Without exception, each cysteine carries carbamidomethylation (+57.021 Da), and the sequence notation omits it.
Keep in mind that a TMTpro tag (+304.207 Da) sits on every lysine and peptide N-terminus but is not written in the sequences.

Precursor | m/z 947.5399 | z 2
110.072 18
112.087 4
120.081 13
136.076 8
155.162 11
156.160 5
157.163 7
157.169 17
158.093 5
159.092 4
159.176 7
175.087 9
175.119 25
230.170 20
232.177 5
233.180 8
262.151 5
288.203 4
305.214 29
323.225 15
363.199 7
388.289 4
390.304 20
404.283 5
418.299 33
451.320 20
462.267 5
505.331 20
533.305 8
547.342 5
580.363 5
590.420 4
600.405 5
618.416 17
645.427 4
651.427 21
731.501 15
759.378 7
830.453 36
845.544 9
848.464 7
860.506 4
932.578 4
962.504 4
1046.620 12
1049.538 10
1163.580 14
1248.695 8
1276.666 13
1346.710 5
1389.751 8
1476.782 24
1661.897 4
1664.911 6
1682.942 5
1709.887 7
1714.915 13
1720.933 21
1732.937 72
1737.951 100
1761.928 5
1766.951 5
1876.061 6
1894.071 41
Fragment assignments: 175.12 [y1] | 262.15 [y2] | 363.20 [y3] | 462.27 [y4] | 533.31 [y5] | 848.46 [y7] | 962.50 [y8] | 1049.54 [y9] | 1163.58 [y10] | 1276.67 [y11] | 1389.75 [y12] | 1476.78 [y13] | 418.30 [b1] | 505.33 [b2] | 618.42 [b3] | 731.50 [b4] | 845.54 [b5] | 932.58 [b6] | 1046.62 [b7] | 1248.70 [b8] | 158.09 [y1-NH3] | 830.45 [y7-H2O] | 600.41 [b3-H2O] | 390.30 [a1] | 590.42 [a3] | 1894.07 [p] | 112.09 [imm(R-NH3)] | 159.09 [imm(W)] | 305.21 [tag ion]
Match: LSLLNSNW[Oxidation]IAVTSR (confidence 90%)
Chemical formula: C78[13C]7H141N21[15N]2O25
Calculated monoisotopic mass: 1893.0645 Da
Precursor mass error: +0.4 ppm
Backbone bonds with an ion: 13 of 13
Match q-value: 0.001
Source protein: Dystrophin (DMD, P11532)
Protein positions: 1653-1666
Taxon: Homo sapiens
Measured neutral mass: 1893.065 Da

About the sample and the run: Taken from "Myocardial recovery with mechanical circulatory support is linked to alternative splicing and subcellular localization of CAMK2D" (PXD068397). The biological source of the sample is Homo sapiens. Peptides were generated by digestion with trypsin. The mass spectrometer was Q Exactive HF-X. Fragment m/z values are singly charged equivalents where a charge could be assigned, and as recorded otherwise.